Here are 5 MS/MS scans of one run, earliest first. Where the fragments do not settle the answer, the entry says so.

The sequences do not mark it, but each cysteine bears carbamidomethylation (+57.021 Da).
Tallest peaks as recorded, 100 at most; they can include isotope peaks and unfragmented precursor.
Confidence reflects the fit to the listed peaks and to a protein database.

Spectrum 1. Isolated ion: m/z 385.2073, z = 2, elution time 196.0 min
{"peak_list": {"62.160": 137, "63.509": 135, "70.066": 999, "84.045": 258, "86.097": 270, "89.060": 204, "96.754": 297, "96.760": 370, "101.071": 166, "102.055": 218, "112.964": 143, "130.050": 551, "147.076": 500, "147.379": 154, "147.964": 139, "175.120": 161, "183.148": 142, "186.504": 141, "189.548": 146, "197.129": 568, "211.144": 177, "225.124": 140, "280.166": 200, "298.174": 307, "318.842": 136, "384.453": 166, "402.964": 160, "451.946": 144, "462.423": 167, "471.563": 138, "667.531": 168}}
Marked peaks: none made
Match: unassigned

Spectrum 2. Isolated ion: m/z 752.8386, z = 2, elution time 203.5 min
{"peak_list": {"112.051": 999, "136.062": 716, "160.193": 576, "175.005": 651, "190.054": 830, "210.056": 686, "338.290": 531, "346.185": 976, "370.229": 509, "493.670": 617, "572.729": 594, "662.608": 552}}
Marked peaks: none made
Match: unknown

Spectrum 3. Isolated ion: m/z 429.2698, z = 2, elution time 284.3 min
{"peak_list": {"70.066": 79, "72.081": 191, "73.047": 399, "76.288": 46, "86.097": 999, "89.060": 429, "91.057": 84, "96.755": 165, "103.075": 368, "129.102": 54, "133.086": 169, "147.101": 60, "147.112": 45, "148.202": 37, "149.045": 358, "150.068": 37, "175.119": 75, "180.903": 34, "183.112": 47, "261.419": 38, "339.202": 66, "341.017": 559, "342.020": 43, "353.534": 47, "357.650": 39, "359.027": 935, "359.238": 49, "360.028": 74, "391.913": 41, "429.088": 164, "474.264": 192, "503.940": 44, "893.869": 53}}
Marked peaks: 175.119 y1, 359.238 y3, 474.264 y4, 72.081 immonium V, 86.097 immonium L/I
Match: KVRDAIR
Assignment confidence: 0.55

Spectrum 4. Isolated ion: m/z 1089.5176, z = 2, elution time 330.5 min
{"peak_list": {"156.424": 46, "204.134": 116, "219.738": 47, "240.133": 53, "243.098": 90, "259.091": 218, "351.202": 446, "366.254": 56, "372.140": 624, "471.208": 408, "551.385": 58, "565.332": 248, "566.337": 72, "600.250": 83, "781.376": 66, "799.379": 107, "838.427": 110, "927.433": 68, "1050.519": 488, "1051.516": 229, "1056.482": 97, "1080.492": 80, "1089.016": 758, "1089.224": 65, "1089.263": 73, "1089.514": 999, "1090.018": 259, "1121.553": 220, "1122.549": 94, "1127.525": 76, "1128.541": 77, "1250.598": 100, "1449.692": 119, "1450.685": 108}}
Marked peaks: none made
Match: unknown

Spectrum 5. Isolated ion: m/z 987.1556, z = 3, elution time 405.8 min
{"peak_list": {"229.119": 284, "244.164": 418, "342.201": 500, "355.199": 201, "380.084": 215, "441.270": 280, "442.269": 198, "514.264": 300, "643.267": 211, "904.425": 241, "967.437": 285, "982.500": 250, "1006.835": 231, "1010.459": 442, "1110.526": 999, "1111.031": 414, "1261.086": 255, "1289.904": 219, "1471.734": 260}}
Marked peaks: 244.164 y2, 904.425 y8, 1010.459 y18(2+), 1110.526 y20(2+), 229.119 b2, 342.201 b3, 441.270 b4, 355.199 y3-H2O, 514.264 internal-DIVW, 1111.031 y20(2+) isotope
Match: LDIVWLSISDSVEDLQLEAGDCKEPK
Assignment confidence: 0.90
Molecular formula: C129H207N31O46S
Monoisotopic mass: 2958.4532 Da
Mass error: -2.8 ppm
Backbone bonds with an ion: 7 of 25

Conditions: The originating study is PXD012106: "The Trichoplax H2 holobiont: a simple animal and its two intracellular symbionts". This sample is of Trichoplax sp. H2 origin. Conditions of this sample: material: whole animals. Proteolytic enzyme: trypsin. Fragmentation by HCD; spectra measured on Q Exactive.